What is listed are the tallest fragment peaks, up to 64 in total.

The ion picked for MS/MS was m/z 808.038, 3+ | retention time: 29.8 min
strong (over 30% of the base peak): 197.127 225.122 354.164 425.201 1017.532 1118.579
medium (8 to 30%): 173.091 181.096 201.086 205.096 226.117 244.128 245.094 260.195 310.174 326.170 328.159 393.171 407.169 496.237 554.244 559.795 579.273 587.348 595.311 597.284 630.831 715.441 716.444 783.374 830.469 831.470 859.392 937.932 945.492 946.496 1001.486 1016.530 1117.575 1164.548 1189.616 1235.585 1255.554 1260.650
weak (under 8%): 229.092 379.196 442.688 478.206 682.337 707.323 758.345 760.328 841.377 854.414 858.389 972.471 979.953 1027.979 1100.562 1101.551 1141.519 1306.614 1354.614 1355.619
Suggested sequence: FGVPM[+15.9949]GYGGPHAAYFATKDEYK 90%
Mods: oxidation on M5 | Share of listed intensity explained: 12% | Cleavages seen: 11 of 21 | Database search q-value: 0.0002 | Order not fixed by the main ion series: F1-G2, V3-M5, G6-H11, D19-E20, Y21-K22
Peak labels: 310.174 (y2), 554.244 (y4), 682.337 (y5), 783.374 (y6), 854.414 (y7), 1001.486 (y8), 1164.548 (y9), 1235.585 (y10), 1306.614 (y11), 937.932 (y17 2+), 205.096 (b2)

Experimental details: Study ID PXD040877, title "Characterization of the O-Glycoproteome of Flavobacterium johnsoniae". Sample organism: Flavobacterium johnsoniae UW101. Recorded for this sample: strain: UW101; material: soluble fraction; extract: SDS-PAGE gel bands, trypsin digest. Proteins were proteolysed with trypsin. Analysis was carried out on Orbitrap Fusion Lumos.